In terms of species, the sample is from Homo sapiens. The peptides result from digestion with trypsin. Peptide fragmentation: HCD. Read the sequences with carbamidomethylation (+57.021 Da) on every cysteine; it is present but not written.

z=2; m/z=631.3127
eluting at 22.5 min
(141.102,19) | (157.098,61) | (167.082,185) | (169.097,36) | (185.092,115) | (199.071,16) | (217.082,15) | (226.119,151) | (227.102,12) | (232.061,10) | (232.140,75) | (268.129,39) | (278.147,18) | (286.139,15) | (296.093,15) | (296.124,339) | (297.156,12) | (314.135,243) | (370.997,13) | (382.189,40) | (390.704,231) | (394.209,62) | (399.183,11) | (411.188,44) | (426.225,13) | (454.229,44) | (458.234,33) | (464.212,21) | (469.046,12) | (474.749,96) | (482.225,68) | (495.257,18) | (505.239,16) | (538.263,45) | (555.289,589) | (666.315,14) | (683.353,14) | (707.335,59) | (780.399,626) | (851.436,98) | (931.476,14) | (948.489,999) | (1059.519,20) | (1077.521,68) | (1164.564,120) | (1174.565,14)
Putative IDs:
* PSEPAPQPPEGR - 99%
PTMs: none; Theoretical neutral mass: 1260.6099 Da; Mass error: +0.8 ppm; Bond coverage: 9 of 11; Organism: Homo sapiens
Marked peaks: 948.489 y9, 780.399 y7, 555.289 y5, 296.124 b3-H2O, 314.135 b3, 390.704 y7++, 167.082 b2-H2O, 226.119 internal-PQ, 1164.564 y11, 185.092 b2, 851.436 y8, 474.749 y9++, 232.140 y2, 482.225 b5, 394.209 internal-PAPQ, 157.098 a2, 707.335 b7, 538.263 y5-NH3, 454.229 a5, 411.188 b4, 382.189 y7-NH3++, 169.097 internal-PA, 458.234 y4, 464.212 b5-H2O, 1059.519 y10-H2O, 141.102 internal-PA-CO, 199.071 internal-SE-H2O, 286.139 a3, 217.082 internal-SE, 666.315 y6-NH3, 683.353 y6, 426.225 y8++, 227.102 internal-EP, 297.156 internal-APQ